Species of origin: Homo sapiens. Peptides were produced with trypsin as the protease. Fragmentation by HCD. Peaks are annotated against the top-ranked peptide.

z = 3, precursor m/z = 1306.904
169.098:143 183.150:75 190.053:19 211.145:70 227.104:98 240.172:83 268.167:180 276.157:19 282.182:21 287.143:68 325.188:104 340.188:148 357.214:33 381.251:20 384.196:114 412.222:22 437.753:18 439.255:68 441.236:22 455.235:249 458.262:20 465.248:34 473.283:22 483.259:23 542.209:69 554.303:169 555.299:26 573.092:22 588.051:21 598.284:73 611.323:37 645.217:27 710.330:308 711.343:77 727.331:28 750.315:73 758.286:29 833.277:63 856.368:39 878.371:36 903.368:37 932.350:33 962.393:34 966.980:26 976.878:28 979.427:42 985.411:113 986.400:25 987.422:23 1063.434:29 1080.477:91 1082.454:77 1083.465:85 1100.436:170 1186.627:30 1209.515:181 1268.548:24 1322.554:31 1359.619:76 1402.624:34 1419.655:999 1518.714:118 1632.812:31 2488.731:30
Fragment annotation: 276.16 y2 +EK; 750.32 y6; 878.37 y7 +Q; 979.43 y8 +T; 1080.48 y9 +T; 1209.52 y10 +E; 1419.66 y12 +PI; 710.33 y12^2; 1518.71 y13 +V; 962.39 y8-NH3; 1063.43 y9-NH3; 1402.62 y12-NH3; 268.17 internal-PAV; 282.18 internal-LPA; 325.19 internal-PAVG; 340.19 internal-PEL; 381.25 internal-LPAV; 412.22 internal-PAVGS; 439.26 internal-PELV; 441.24 internal-PIET; 483.26 internal-PAVGSA; 542.21 internal-PAEED
Shortlist: {"M(+15.99)LPAVGSADEEEDPAEEDC(+57.02)PELVPIETTQSEEEEK": 0.60}
Measured neutral mass: 3917.690 Da